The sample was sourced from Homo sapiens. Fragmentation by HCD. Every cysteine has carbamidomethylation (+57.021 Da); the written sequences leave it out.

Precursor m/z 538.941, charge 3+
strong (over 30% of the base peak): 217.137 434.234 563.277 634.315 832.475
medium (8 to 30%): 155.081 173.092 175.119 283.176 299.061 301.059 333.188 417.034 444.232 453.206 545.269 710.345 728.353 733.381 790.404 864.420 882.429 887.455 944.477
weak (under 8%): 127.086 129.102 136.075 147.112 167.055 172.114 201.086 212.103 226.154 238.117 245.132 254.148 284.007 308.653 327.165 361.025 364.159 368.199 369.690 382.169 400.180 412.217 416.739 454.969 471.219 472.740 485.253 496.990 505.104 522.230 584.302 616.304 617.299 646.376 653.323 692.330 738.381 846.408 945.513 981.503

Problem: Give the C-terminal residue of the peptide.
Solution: Arginine (R)

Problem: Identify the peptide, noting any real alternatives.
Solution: SGPGTASLGPGVAETGTR (99%)

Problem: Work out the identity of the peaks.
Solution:
* 175.119 = y1
* 333.188 = y3
* 434.234 = y4
* 563.277 = y5
* 634.315 = y6
* 733.381 = y7
* 790.404 = y8
* 887.455 = y9
* 444.232 = y9++
* 944.477 = y10
* 472.740 = y10++
* 400.180 = b5
* 471.219 = b6
* 728.353 = b9
* 882.429 = b11
* 981.503 = b12
* 545.269 = y5-H2O
* 616.304 = y6-H2O
* 308.653 = y6-H2O++
* 382.169 = b5-H2O
* 453.206 = b6-H2O
* 653.323 = b8-H2O
* 710.345 = b9-H2O
* 864.420 = b11-H2O
* 127.086 = int GP-CO
* 155.081 = int GP
* 173.092 = int TA
* 201.086 = int AE
* 212.103 = int GPG
* 254.148 = int PGV
* 327.165 = int PGTA

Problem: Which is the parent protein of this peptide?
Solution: Scaffold attachment factor B2 (SAFB2, Q14151), residues 11 to 28.